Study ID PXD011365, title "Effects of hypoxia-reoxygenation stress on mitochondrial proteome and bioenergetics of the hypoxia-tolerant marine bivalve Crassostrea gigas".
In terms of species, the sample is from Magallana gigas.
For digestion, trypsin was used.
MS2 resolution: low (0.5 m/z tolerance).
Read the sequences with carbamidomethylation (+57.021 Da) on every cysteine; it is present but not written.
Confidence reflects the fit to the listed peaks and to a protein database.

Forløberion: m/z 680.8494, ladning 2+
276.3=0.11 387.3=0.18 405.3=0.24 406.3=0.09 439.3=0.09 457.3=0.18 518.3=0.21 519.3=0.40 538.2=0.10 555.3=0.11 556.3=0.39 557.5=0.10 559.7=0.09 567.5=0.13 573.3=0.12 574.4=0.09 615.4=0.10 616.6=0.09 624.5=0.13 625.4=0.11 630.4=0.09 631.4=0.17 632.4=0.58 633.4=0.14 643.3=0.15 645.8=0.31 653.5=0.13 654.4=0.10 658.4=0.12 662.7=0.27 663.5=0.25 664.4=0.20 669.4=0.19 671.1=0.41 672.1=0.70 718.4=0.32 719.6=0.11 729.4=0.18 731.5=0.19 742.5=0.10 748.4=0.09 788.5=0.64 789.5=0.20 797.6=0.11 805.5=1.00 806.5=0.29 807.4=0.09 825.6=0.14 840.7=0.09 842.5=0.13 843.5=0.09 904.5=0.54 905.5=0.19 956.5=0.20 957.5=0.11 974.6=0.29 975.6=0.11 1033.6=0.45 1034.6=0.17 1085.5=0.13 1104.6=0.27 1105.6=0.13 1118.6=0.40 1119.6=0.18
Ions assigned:
y_2	276.3
y_3	405.3
y_4	519.3
y_5	632.4
y_6	731.5
y_7	788.5
y_8	974.6
y_10	1118.6
y_11(2+)	624.5
b_4	387.3
b_5	573.3
b_6	630.4
b_7	729.4
b_8	842.5
b_9	956.5
b_10	1085.5
b_5-H2O	555.3
y_5-NH3 or y_11-H2O(2+)	615.4
precursor-H2O(2+)	672.1
y_5 isotope	633.4
y_7 isotope	789.5
y_8 isotope	975.6
y_10 isotope	1119.6
Putative IDs: {"IEGSWGVINETR": "secure, 99%"}
Modified residues: none
Chemical formula: C59H93N17O20
Monoisotopic mass: 1359.6783 Da
Precursor mass error: +4.4 ppm
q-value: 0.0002
Measured neutral mass: 1359.684 Da
Residues whose order the peaks leave open: G3-S4, T11-R12